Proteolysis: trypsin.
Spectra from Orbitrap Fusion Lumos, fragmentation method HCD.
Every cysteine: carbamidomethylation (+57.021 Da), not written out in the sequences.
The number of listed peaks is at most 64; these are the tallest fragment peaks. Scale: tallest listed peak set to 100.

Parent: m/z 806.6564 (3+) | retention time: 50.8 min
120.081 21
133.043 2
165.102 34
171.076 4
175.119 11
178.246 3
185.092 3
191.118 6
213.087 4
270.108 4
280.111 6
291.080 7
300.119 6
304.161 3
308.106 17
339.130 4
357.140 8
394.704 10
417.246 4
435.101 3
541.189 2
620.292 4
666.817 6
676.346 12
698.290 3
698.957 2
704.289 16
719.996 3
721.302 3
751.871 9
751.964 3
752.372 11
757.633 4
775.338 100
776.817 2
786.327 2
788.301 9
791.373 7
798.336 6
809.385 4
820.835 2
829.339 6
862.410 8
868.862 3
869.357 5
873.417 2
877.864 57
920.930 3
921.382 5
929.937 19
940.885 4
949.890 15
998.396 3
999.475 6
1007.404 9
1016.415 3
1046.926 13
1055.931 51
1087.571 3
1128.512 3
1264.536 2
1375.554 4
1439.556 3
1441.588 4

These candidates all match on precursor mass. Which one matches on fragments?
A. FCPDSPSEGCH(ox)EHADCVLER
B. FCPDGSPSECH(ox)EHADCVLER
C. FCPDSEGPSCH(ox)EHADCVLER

B; FCPDGSPSECH(ox)EHADCVLER. Compare the matched b and y ions: 14 for A, 17 for B and 14 for C.

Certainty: highly likely, 90%
What each peak is:
120.081 → F immonium
133.043 → C(cam) immonium
175.119 → y1
185.092 → int. SP
213.087 → int. PD
270.108 → int. PDG
280.111 → a2
304.161 → y2
308.106 → b2
357.140 → int. PDGS
417.246 → y3
676.346 → y5
704.289 → y18(3+)
721.302 → y11(2+)
757.633 → y19(3+)
776.817 → y12-H2O(2+)
791.373 → y6
829.339 → y13(2+)
862.410 → y7
868.862 → y14-H2O(2+)
869.357 → y14-NH3(2+)
877.864 → y14(2+)
921.382 → y15(2+)
940.885 → y16-H2O(2+)
949.890 → y16(2+)
998.396 → y17-H2O(2+)
999.475 → y8
1007.404 → y17(2+)
1046.926 → y18-H2O(2+)
1055.931 → y18(2+)
1128.512 → y9
1264.536 → y10-NH3
1441.588 → y11